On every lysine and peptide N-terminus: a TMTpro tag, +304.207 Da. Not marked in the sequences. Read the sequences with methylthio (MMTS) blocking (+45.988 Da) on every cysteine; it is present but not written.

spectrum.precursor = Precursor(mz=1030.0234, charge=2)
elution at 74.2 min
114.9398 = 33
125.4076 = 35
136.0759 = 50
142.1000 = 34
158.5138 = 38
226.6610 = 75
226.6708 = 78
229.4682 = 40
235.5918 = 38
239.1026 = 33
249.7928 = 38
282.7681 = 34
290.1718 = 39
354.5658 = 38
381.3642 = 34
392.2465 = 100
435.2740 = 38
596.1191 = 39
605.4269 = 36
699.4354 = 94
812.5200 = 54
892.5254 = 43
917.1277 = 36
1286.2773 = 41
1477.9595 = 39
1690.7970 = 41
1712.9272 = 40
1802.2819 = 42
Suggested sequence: SPPLIGSESAYESFLSA, 0.80
Measured neutral mass: 2058.032 Da
Interpreted peaks: y3 = 290.1718; b1 = 392.2465; b4 = 699.4354; b5 = 812.5200; immonium Y = 136.0759

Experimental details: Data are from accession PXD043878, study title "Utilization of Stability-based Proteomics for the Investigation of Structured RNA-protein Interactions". Sample: Homo sapiens. Sample details: strain: LNCaP; material: nuclear lysate. For digestion, trypsin was used. Instrument and fragmentation method: Orbitrap Exploris 480, HCD.